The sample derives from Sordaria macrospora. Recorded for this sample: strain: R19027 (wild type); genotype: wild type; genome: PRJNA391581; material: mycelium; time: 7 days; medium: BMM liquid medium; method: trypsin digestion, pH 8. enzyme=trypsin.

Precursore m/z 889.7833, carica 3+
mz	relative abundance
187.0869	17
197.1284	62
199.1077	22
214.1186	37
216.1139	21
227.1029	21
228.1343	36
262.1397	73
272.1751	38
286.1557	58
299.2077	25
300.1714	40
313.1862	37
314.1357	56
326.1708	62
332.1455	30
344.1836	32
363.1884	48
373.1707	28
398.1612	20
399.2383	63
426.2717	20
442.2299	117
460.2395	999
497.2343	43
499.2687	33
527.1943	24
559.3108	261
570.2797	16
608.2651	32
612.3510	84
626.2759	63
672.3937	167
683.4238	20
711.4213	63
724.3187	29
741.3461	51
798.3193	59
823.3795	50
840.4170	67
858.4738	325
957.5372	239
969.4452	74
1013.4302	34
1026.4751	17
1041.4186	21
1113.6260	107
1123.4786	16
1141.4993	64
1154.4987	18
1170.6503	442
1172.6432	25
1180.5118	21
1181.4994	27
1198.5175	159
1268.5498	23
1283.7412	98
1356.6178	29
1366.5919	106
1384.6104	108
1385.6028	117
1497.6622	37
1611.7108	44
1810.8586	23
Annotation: y2 +DK at 262.1397 | y3 +T at 363.1884 | y4 +P at 460.2395 | y5 +V at 559.3108 | y6 +L at 672.3937 | y7 +W at 858.4738 | y8 +V at 957.5372 | y10 +GV at 1113.6260 | y11 +G at 1170.6503 | y12 +I at 1283.7412 | b3 +LTE at 344.1836 | b5 +PE at 570.2797 | b7 +GN at 741.3461 | b8 +V at 840.4170 | b9 +E at 969.4452 | b10 +G at 1026.4751 | b11 +D at 1141.4993 | b12 +G at 1198.5175 | b13 +W at 1384.6104 | b14 +I at 1497.6622 | b16 +GG at 1611.7108 | y4-H2O at 442.2299 | b2-H2O at 197.1284 | b3-H2O at 326.1708 | b7-NH3 at 724.3187 | b8-NH3 at 823.3795 | b11-H2O at 1123.4786 | b12-H2O at 1180.5118 | b12-NH3 at 1181.4994 | b13-H2O at 1366.5919 | int PT at 199.1077 | int NV at 214.1186 | int EP at 227.1029 | int IGG at 228.1343 | int WI-CO at 272.1751 | int VW at 286.1557 | int WI at 300.1714 | int GGVV at 313.1862 | int PTD at 314.1357 | int VWL at 399.2383 | int PEGNV at 497.2343 | int PEGNVE at 626.2759 | b13 M+1 at 1385.6028
Putative peptide: LTEPEGNVEGDGWIGGVVWLVPTDK
ID confidence: 99%
Mods: none
Elemental formula: C121H183N29O39
Calculated monoisotopic mass: 2666.3228 Da
Matched intensity: 88%
Backbone bonds with an ion: 19 of 24
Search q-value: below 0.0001
Protein's organism: Sordaria macrospora
Residues whose order the peaks leave open: L1-E3, P4-E5, G6-N7, D24-K25